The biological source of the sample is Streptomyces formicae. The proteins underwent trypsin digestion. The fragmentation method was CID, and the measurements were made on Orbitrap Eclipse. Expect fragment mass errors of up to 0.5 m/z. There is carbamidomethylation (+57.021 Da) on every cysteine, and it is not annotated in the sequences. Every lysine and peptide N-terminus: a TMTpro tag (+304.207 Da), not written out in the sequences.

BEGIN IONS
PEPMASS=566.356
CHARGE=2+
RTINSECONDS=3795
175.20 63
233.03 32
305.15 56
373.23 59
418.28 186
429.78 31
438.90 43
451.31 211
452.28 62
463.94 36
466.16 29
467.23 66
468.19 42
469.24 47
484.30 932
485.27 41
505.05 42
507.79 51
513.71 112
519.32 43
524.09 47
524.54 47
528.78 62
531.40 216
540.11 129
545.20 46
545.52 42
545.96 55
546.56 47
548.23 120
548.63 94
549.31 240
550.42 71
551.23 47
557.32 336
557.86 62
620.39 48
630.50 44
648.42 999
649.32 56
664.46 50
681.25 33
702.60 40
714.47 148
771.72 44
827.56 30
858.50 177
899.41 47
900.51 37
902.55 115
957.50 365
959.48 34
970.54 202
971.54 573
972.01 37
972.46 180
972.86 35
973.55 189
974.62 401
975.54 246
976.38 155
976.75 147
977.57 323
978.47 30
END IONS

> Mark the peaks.
648.42 b(3)
484.30 y(4)
957.50 b(6)
557.32 precursor-H2O 2+
418.28 b(1)
858.50 b(5)
714.47 y(6)
467.23 y(4)-NH3
175.20 y(1)
649.32 b(3) isotope
620.39 a(3)
630.50 b(3)-H2O
519.32 b(2)
485.27 y(4) isotope

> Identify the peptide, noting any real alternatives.
1. LTEPLVR (almost certain)

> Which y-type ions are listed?
y1, y4 and y6.